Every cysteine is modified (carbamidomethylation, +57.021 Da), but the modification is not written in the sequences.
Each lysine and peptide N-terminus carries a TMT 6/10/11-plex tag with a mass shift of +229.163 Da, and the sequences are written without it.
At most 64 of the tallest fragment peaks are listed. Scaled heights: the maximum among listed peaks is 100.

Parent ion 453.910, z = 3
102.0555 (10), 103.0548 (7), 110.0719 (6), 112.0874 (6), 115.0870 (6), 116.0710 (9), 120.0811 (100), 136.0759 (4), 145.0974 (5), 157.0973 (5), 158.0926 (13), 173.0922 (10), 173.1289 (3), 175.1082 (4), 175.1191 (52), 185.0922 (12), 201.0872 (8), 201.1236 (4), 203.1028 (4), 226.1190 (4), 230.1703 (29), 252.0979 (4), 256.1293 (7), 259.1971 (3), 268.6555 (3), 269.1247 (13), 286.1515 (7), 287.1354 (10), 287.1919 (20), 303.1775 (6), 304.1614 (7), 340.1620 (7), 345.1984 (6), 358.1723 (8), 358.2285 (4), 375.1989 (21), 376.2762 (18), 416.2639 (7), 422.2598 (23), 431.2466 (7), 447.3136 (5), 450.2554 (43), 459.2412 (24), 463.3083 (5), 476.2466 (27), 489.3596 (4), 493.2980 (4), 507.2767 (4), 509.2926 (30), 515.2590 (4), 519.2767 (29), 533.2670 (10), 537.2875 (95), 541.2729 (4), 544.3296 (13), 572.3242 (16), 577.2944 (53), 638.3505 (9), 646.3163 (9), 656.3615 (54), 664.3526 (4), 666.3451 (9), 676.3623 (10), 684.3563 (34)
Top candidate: GYSFVTTAER
Reliability: firm, 99%
PTMs: only the fixed ones; Molecular formula: C58[13C]4H95N14[15N]O19; Theoretical neutral mass: 1358.7033 Da; Intensity explained: 76%; Bonds covered: 9 of 9; Neutral mass: 1358.708 Da; Order not shown by the fragments: none
Explained peaks:
| m/z | ion |
|---|---|
| 102.0555 | imm. E |
| 112.0874 | imm. R-NH3 |
| 120.0811 | imm. F |
| 136.0759 | imm. Y |
| 145.0974 | TA-CO internal |
| 158.0926 | y1-NH3 |
| 173.0922 | TA internal |
| 173.1289 | VT-CO internal |
| 175.1082 | TT-CO internal |
| 175.1191 | y1 |
| 185.0922 | TT-H2O internal |
| 201.0872 | AE internal |
| 201.1236 | VT internal |
| 203.1028 | TT internal |
| 230.1703 | tag ion |
| 259.1971 | a1 |
| 286.1515 | y2-H2O |
| 287.1354 | y2-NH3 |
| 287.1919 | b1 |
| 304.1614 | y2 |
| 358.1723 | y3-NH3 |
| 375.1989 | y3 |
| 422.2598 | a2 |
| 450.2554 | b2 |
| 476.2466 | y4 |
| 509.2926 | a3 |
| 519.2767 | b3-H2O |
| 537.2875 | b3 |
| 577.2944 | y5 |
| 656.3615 | a4 |
| 666.3451 | b4-H2O |
| 676.3623 | y6 |
| 684.3563 | b4 |

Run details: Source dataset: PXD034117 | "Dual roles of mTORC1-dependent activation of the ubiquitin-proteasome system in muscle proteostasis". The sample originates from Mus musculus. Sample details: material: skeletal muscle. The digestion used trypsin. Data were collected on Q Exactive HF.